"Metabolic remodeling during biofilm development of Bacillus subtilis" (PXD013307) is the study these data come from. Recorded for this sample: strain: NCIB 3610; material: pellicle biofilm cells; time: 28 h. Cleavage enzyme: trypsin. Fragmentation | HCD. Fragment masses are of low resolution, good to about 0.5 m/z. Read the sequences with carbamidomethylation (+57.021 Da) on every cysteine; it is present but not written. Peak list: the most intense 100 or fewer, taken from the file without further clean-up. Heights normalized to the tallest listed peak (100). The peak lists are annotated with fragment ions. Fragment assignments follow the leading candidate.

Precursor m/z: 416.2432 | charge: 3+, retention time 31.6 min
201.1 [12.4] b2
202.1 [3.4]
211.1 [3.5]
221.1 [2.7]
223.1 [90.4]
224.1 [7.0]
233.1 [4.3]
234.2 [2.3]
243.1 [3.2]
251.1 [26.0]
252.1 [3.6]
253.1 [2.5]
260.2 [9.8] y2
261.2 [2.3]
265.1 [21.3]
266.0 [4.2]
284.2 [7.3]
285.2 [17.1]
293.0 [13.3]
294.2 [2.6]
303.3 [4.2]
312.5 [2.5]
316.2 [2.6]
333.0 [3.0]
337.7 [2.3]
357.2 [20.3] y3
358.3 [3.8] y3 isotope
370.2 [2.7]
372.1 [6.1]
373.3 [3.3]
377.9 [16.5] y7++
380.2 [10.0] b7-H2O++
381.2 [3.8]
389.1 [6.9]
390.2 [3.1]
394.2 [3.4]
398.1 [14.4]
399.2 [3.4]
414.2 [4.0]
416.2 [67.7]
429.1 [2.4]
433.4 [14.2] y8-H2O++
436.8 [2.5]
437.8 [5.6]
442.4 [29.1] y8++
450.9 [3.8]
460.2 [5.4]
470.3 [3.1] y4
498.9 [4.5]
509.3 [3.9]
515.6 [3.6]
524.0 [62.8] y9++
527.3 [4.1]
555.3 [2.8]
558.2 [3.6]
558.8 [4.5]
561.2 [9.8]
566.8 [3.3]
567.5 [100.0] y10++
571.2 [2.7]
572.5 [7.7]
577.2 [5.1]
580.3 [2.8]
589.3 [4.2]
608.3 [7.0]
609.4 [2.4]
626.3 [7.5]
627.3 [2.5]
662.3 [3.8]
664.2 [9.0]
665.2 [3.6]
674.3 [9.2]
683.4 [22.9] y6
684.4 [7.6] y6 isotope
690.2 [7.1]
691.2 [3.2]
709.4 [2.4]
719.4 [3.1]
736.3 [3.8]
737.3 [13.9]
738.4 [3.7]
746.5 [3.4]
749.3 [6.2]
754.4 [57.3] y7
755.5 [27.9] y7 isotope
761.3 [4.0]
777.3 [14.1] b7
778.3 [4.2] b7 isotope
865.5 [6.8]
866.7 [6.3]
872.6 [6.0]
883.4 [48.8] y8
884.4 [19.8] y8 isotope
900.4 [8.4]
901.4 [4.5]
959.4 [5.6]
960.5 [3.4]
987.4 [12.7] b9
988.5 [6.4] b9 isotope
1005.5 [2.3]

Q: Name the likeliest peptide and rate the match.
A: LSYEAGRIPLK (near certain)

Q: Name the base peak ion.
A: The annotation at m/z 567.5 is y10++, which stands for the last 10 residues (SYEAGRIPLK), charge 2+.